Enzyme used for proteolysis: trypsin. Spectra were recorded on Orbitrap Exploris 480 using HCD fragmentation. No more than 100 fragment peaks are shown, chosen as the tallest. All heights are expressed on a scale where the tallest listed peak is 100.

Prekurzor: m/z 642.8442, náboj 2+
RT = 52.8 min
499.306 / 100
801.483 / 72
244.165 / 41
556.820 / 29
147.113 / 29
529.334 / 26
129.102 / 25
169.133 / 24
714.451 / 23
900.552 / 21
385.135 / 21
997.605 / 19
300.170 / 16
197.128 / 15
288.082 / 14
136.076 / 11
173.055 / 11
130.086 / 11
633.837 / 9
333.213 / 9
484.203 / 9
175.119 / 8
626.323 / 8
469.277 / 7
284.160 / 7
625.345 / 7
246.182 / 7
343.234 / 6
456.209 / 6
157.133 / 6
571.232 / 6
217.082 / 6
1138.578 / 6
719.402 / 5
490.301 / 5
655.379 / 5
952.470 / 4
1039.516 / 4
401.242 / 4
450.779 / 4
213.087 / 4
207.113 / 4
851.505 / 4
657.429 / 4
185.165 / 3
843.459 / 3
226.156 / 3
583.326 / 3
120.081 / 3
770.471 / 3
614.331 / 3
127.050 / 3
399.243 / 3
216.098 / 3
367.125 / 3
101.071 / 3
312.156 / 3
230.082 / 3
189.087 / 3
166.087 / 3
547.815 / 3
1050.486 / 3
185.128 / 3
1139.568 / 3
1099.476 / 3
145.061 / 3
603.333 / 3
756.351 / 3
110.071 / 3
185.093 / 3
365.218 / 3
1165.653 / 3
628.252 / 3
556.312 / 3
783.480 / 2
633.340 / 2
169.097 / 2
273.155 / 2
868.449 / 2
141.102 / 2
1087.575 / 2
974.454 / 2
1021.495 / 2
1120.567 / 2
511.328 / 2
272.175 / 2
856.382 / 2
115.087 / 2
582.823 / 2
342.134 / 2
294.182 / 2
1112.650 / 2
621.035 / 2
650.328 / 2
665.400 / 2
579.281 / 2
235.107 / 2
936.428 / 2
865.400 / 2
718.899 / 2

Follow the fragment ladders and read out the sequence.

The neutral mass of the precursor (m/z 642.8442, 2+) is 1283.674 Da.

y series read C-terminus first; origin at water plus a proton (19.018):
y1 147.113: +128.095 = K
y2 246.182: +99.069 = V
y3 333.213: +87.031 = S
y5 529.334: +196.121 = a gap, perhaps P + V
y6 657.429: +128.095 = K
y7 714.451: +57.022 = G
y8 801.483: +87.032 = S
y9 900.552: +99.069 = V
y10 997.605: +97.053 = P
MH+ - last y ion: 287.08 = residues not identified by this step

b fragments, read from the N-terminus, starting with one proton (1.007):
b2 173.055: +172.048 = a gap, perhaps D + G
b3 288.082: +115.027 = D
b4 385.135: +97.053 = P
b5 484.203: +99.068 = V
b6 571.232: +87.029 = S
b7 628.252: +57.020 = G
b8 756.351: +128.099 = K
b10 952.470: +196.119 = a gap, perhaps P + V
b12 1138.578: +186.108 = a gap, perhaps S + V
Gap from the last b ion to MH+ - H2O: 128.09 = K

So far the sequence reads [172.048 Da]DPVSGK[196.119 Da]SVK, with masses in place of the unread parts.

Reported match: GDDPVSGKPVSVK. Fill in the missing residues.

- GD: calculated 172.048, observed 172.048
- PV: calculated 196.121, observed 196.119
The peptide's calculated mass is 1283.672 Da.

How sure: 0.99
Labelled peaks: y1-H2O (129.102), y1-NH3 (130.086), a2 (145.061), y1 (147.113), int PV-CO (169.133), b2 (173.055), int DP-CO (185.093), int PV (197.128), int DP (213.087), int KP (226.156), y2 (246.182), int SGK (273.155), int PVS (284.160), b3 (288.082), int DPV (312.156), y3 (333.213), b4-H2O (367.125), b4 (385.135), y8^2+ (401.242), y9^2+ (450.779), a5 (456.209), int PVSGK (469.277), b5 (484.203), y10-H2O^2+ (490.301), y10^2+ (499.306), y5-H2O (511.328), y5 (529.334), y11-H2O^2+ (547.815), y11^2+ (556.820), b6 (571.232), y12^2+ (614.331), b7 (628.252), precursor-H2O^2+ (633.837), y6 (657.429), y7 (714.451), b8 (756.351), y8 (801.483), y9 (900.552), b10 (952.470), y10 (997.605), b11-H2O (1021.495), b12-H2O (1120.567), b12 (1138.578)